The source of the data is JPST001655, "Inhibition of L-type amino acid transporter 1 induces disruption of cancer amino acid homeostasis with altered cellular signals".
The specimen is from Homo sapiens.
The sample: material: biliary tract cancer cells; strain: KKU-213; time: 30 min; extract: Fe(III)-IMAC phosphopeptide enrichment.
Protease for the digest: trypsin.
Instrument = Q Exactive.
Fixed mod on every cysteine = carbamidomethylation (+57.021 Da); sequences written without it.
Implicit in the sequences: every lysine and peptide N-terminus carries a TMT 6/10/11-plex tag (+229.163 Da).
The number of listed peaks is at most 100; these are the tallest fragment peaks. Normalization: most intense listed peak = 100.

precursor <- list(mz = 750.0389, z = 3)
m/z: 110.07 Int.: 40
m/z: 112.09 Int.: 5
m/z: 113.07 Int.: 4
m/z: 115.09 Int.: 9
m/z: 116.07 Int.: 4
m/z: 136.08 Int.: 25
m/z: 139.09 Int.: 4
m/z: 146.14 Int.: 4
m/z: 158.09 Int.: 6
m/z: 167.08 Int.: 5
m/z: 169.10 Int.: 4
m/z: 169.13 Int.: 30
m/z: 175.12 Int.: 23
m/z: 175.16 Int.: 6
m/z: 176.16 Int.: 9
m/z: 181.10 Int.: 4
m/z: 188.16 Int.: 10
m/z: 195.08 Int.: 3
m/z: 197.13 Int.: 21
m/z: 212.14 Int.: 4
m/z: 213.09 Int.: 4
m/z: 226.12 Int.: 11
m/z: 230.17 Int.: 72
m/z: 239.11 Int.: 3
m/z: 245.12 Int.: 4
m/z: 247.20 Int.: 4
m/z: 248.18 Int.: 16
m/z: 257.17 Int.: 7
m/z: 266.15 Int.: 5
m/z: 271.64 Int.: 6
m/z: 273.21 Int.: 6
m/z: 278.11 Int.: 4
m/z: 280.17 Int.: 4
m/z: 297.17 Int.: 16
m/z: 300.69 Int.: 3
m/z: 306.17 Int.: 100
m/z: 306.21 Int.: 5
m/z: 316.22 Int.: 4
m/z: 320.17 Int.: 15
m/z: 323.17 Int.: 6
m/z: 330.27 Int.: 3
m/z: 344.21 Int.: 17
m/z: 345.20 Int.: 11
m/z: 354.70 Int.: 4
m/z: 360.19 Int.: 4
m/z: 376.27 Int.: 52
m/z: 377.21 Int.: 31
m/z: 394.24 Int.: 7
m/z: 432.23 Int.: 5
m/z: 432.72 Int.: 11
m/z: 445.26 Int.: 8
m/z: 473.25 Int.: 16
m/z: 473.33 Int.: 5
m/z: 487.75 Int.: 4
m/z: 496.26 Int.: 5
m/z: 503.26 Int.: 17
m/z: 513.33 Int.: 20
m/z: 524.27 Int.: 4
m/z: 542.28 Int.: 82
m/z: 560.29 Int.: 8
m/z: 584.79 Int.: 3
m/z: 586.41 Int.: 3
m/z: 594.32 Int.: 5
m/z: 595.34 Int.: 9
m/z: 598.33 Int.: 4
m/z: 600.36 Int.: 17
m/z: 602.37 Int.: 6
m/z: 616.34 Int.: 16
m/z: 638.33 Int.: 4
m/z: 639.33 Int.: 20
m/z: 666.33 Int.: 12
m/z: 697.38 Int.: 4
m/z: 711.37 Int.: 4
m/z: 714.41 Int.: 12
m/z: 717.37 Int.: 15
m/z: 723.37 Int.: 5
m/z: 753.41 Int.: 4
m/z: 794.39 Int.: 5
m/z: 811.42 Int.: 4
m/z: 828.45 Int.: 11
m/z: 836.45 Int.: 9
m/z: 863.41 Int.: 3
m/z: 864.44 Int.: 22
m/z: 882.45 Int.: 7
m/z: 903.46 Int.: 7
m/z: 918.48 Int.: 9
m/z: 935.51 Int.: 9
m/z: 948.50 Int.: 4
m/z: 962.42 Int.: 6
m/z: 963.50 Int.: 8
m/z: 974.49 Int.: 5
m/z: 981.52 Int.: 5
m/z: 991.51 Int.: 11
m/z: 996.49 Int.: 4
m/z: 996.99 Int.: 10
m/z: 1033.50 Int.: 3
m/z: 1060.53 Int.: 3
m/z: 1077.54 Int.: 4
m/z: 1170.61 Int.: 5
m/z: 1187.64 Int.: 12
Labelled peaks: 376.27: y1 +K, 513.33: y2 +H, 257.17: y2²⁺, 600.36: y3 +S, 300.69: y3²⁺, 714.41: y4 +N, 828.45: y5 +N, 991.51: y6 +Y, 496.26: y6²⁺, 1187.64: y8 +PV, 594.32: y8²⁺, 344.21: b1 +N, 473.25: b2 +E, 962.42: b6, 697.38: y4-NH3, 811.42: y5-NH3, 974.49: y6-NH3, 487.75: y6-NH3²⁺, 1170.61: y8-NH3, 542.28: b3-H3PO4, 639.33: b4-H3PO4, 864.44: b6-H3PO4, 963.50: b7-H3PO4, 316.22: a1, 445.26: a2, 323.17: PPQ internal, 360.19: PVY internal, 110.07: immonium H, 136.08: immonium Y, 230.17: tag ion
Peptide: NES[+79.9663]PPQVPVYNNSHK
Confidence: 90%
Other contenders: none
Molecular formula: C90[13C]8H153N24[15N]2O32P
Calculated mass: 2247.1091 Da
Error: -6.3 ppm
Explained intensity: 45%
Bond coverage: 10 of 14
Source protein: CASP8-associated protein 2 (CASP8AP2, Q9UKL3)
Protein's organism: Homo sapiens